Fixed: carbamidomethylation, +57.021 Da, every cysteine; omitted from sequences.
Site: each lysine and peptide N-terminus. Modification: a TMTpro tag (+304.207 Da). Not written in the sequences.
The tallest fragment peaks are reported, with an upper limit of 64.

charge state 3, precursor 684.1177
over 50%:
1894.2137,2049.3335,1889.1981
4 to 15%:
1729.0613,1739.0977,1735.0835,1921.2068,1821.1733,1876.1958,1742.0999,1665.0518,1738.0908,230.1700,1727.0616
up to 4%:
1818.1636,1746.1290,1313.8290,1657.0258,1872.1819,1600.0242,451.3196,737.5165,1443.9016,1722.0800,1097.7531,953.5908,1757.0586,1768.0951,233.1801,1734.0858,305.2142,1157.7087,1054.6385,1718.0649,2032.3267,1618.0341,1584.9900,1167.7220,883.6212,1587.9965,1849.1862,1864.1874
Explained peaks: 451.32 -> y1 | 883.62 -> y2 | 1097.75 -> y4 | 1313.83 -> y6 | 737.52 -> b1 | 953.59 -> b3 | 1054.64 -> b4 | 1167.72 -> b5 | 1600.02 -> b6 | 305.21 -> cleaved tag
Assignment: KSETLKK
Confidence in the match: 90%
Elemental formula: C68[13C]28H168N14[15N]8O24 | Precursor error: +0.4 ppm | Intensity explained: 6% | Backbone bonds with an ion: 5 of 6 | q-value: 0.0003 | Protein's organism: Rattus norvegicus | Precursor neutral mass: 2049.331 Da | Order taken from the database: S2-E3

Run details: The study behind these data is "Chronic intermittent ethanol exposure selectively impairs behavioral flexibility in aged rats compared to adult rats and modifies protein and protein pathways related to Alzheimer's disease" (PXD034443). The sample analysed here came from Rattus norvegicus. Sample details: material: hippocampus; time: young adult (8 weeks old at start); tmt mix: ethanol gavage and water gavage rats; fraction: 18. The proteins were cleaved with trypsin. These spectra were measured on Q Exactive HF.